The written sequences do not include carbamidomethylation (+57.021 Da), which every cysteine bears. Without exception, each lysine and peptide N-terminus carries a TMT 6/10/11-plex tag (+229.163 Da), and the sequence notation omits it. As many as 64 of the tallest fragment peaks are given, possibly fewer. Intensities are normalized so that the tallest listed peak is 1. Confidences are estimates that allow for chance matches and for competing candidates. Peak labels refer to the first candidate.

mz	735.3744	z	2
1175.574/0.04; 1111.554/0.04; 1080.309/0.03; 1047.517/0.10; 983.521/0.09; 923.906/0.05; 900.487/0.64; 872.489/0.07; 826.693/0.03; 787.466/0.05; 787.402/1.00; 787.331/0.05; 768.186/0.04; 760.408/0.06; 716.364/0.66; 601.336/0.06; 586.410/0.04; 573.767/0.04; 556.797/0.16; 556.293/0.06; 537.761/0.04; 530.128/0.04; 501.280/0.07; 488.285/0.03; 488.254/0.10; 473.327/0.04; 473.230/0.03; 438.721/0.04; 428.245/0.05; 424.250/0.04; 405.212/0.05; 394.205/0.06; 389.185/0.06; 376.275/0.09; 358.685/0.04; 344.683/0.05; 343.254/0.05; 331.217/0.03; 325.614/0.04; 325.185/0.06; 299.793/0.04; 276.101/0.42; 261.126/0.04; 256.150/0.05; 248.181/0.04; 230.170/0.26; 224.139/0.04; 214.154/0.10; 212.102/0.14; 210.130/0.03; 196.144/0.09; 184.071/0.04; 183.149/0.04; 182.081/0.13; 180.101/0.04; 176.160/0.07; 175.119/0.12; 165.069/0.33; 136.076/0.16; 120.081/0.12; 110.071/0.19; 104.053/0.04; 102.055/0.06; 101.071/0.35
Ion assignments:
101.071,imm(Q)
102.055,imm(E)
104.053,imm(M)
136.076,imm(Y)
182.081,y1
230.170,intact tag
261.126,int. IM(ox)
276.101,int. M(ox)Q
331.217,a1
389.185,int. IM(ox)Q
405.212,y3-H2O
488.254,b2
601.336,b3
716.364,b4
787.402,b5
872.489,a6
900.487,b6
983.521,b7-CH4SO
1047.517,b7
1175.574,b8
Leading candidate: EELDAIM(ox)QIY
Posterior probability: 99%
Chemical formula: C62[13C]4H105N12[15N]O22S; Theoretical neutral mass: 1468.7322 Da; Precursor error: +1.4 ppm; Share of listed intensity explained: 60%; Termini: one end was not made by the enzyme

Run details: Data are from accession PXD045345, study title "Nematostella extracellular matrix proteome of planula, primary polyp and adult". In terms of species, the sample is from Nematostella vectensis. The digestion used trypsin. The spectra were recorded on Q Exactive.